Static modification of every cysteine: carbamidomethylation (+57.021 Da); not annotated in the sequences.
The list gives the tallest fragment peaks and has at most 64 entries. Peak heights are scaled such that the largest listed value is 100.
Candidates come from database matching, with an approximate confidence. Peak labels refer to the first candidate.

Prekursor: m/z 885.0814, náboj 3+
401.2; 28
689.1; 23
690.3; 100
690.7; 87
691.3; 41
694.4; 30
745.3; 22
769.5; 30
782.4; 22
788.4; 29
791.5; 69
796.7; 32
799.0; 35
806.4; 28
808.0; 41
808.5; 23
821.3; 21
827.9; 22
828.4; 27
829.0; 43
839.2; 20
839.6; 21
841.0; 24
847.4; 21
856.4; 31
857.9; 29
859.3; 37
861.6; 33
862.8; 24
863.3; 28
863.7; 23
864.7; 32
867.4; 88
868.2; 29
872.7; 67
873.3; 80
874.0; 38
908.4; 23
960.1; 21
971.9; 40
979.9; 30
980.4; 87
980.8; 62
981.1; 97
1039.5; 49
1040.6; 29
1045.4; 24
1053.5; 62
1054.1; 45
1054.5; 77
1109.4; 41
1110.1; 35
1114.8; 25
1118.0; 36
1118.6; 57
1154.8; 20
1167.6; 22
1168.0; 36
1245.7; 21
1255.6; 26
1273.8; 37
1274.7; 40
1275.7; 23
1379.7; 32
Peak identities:
401.2  b4-H2O+
690.7  y12++
694.4  b6+
791.5  y7+
808.0  b14++
828.4  y14++
861.6  y22+++
908.4  y15++
980.4  y17++
1039.5  y9+
1054.1  y18++
1118.0  y19++
1154.8  y10+
1167.6  y20++
1273.8  b11+
Assignment: AFTVQFGSCKFPEN(deam)FTGCQDLAK
Estimated probability: 80%
Alternatives: another sequence or form (20%)
Precursor neutral mass: 2652.222 Da

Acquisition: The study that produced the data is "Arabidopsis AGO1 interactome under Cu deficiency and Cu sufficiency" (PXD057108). Organism: Arabidopsis thaliana. Sample conditions: strain: Col-0; material: seedlings; time: 12 days growth; extract: Strep-Tactin affinity purification of TST-AGO1 complexes. enzyme=trypsin. The spectra come from Orbitrap Fusion, and fragmentation was by CID. Fragment m/z values are accurate only to about 0.5.